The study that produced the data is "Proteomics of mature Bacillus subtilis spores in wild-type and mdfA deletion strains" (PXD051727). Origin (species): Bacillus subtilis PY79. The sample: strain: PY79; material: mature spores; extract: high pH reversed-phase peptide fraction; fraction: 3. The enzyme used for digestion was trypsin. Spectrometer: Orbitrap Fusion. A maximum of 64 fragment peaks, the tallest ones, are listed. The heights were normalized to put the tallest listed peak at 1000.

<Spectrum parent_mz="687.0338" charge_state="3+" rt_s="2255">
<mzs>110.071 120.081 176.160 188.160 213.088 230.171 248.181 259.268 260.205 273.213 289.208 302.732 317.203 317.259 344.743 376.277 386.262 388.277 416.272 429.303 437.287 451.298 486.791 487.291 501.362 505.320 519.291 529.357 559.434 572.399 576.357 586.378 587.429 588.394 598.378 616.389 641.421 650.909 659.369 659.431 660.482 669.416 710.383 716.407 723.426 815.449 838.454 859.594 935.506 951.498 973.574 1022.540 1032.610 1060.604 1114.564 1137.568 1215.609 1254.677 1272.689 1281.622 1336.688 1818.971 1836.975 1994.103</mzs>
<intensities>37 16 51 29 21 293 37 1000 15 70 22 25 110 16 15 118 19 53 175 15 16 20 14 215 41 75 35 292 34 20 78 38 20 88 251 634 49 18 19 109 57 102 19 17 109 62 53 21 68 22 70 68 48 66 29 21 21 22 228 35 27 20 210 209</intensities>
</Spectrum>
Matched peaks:
376.277,y(1)
505.320,y(2)
576.357,y(3)
723.426,y(4)
838.454,y(5)
935.506,y(6)
1022.540,y(7)
1137.568,y(8)
587.429,b(1)
344.743,b(2)(2+)
519.291,b(5)(2+)
1336.688,b(8)
973.574,b(5)-CH4SO
1060.604,b(6)-CH4SO
1272.689,b(8)-CH4SO
559.434,a(1)
660.482,a(2)
120.081,Imm-F
230.171,tag ion
Match: (+229.16)-K(+229.16)TM(+15.99)SDSPDFAEK(+229.16)
Assignment confidence: 90%
Next best: nothing close
Modified residues: a TMT 6/10/11-plex tag on the N-terminus, a TMT 6/10/11-plex tag on K1, oxidation on M3 and a TMT 6/10/11-plex tag on K12 | Matched intensity: 25% | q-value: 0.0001 | From protein: Transcription termination factor Rho (rho, Q03222) | Order not shown by the fragments: M3-S4